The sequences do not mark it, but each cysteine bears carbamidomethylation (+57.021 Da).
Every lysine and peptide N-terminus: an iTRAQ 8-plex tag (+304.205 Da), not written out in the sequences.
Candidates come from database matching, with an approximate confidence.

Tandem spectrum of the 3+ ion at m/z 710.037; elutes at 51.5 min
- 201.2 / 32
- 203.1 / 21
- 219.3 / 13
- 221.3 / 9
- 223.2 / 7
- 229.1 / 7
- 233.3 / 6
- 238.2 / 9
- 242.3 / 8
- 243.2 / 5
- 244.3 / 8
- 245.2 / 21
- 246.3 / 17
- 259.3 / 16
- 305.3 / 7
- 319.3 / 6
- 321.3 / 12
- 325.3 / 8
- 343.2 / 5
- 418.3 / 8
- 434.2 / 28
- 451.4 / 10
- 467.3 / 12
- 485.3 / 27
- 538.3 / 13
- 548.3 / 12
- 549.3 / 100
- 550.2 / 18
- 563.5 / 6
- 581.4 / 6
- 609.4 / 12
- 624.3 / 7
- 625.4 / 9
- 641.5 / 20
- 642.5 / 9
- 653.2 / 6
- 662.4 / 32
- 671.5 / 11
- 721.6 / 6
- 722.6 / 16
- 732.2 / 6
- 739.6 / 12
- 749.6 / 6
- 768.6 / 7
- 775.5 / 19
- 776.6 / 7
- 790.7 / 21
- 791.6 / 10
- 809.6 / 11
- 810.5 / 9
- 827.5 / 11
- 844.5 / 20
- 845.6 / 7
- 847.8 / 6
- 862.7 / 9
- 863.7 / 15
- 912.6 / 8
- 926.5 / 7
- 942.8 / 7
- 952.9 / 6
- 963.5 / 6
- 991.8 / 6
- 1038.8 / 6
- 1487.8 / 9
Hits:
* EDLLSPVQDADRFYR, 99%
Share of listed intensity explained: 44% | Bond coverage: 7 of 14 | Measured neutral mass: 2127.089 Da | Order taken from the database: S5-D9, A10-D11, F13-R15
Peak annotations: 485.3 is y3; 641.5 is y4; 321.3 is y4++; 827.5 is y6; 790.7 is y13++; 434.2 is b1; 549.3 is b2; 662.4 is b3; 775.5 is b4; 1487.8 is b11; 467.3 is y3-H2O; 624.3 is y4-NH3; 844.5 is b5-H2O; 550.2 is b2 isotope; 642.5 is y4 isotope; 776.6 is b4 isotope; 845.6 is b5-H2O isotope

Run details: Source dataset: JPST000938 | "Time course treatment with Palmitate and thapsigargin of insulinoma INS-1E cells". Sample from Rattus rattus. Proteins were digested with trypsin. For these measurements the instrument was LTQ Orbitrap Velos and fragmentation was done by CID. The fragment scans are low resolution (about ±0.5 m/z).